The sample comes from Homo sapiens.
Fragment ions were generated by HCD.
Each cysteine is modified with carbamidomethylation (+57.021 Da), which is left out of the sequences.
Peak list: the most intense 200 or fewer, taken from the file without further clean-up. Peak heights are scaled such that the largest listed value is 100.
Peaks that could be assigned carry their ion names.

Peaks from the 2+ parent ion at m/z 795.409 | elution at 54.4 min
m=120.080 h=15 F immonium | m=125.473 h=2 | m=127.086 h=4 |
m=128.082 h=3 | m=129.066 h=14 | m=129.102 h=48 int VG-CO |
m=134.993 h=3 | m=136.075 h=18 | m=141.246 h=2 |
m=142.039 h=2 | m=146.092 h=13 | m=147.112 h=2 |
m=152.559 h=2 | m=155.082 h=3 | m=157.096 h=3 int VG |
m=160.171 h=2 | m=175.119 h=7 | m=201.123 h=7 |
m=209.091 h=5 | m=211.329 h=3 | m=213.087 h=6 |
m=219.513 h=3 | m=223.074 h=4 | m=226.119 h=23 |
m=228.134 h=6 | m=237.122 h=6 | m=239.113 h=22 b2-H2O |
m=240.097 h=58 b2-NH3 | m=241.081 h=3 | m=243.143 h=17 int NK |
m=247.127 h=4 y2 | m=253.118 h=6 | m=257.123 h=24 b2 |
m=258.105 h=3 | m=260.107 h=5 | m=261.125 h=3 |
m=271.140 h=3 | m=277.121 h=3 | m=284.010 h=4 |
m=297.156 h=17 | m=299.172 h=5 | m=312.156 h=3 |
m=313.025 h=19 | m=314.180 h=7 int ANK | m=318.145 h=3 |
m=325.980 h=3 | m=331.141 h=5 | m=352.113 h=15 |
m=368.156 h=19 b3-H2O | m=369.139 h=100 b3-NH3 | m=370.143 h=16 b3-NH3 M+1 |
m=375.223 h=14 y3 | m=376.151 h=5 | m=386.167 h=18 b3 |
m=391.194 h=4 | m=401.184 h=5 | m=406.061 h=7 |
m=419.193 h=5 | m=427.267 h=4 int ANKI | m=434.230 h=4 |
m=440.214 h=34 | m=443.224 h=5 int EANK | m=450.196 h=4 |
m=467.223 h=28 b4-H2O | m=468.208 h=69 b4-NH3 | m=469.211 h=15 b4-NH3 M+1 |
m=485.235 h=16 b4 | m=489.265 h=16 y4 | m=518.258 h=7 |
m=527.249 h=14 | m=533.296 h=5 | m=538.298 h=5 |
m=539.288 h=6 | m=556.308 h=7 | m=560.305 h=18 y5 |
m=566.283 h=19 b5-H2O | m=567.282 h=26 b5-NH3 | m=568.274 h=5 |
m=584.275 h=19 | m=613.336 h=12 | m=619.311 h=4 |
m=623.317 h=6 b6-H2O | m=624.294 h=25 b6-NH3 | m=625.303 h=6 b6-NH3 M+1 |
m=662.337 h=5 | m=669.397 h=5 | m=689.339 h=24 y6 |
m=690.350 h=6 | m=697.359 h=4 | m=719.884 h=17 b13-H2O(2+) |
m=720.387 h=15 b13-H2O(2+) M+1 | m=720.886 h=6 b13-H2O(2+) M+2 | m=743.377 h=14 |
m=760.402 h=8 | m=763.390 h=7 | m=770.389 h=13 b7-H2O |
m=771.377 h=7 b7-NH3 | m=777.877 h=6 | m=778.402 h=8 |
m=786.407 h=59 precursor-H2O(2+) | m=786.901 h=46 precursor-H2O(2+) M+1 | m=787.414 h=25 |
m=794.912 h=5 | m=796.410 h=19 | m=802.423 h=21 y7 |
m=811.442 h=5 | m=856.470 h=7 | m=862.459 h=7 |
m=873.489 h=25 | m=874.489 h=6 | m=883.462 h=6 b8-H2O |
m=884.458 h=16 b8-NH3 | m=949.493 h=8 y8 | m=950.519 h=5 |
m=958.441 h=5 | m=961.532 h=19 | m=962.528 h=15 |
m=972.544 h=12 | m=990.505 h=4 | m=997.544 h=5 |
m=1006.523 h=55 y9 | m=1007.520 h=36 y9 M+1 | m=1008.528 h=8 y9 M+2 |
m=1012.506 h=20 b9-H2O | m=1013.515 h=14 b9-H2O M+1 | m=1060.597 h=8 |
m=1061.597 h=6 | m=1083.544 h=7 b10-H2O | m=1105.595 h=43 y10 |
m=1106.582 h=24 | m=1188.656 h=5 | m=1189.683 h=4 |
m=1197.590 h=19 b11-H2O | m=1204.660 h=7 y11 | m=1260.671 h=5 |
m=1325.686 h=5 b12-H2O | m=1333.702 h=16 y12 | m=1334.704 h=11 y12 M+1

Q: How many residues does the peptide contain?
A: A total of 14 residues.

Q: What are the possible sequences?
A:
- QQEVVGFLEANKID (confidence 0.99)

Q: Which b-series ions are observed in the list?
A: b2, b3 and b4.